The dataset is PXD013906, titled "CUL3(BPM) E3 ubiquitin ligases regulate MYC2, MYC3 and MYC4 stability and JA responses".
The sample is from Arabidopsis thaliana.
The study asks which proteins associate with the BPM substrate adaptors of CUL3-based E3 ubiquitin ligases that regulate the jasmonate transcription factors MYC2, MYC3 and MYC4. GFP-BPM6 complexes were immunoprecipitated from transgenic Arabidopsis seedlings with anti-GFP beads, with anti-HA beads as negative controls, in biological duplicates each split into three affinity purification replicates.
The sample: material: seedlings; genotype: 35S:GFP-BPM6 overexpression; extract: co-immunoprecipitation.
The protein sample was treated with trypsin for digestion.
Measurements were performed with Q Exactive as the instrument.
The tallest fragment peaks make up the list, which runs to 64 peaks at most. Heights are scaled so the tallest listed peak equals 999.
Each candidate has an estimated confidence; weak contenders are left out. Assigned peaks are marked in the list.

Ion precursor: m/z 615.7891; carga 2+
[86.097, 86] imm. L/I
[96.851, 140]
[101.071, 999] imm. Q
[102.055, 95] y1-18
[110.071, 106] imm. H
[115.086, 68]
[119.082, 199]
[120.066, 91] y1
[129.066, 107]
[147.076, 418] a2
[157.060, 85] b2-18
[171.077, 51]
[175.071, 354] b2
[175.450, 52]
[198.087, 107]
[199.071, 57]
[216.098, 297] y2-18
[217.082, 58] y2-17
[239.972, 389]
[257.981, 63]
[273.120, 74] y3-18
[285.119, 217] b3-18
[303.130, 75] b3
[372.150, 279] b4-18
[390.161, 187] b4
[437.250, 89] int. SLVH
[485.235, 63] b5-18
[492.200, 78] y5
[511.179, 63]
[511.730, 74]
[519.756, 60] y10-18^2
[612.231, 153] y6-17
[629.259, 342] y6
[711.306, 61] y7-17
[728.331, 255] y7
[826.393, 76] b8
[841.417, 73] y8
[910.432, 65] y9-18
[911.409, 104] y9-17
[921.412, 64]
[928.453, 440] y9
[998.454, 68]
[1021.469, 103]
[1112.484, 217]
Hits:
- SSQSLVHSNGNT | 0.99
PTMs: none
Molecular formula: C48H79N17O21
Precursor mass error: +0.0 ppm
Matched intensity: 74%
Backbone bonds with an ion: 8 of 11
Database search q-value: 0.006
Observed mass: 1229.564 Da
Cleavage: one end was not made by the enzyme
Residues whose order the peaks leave open: N9-N11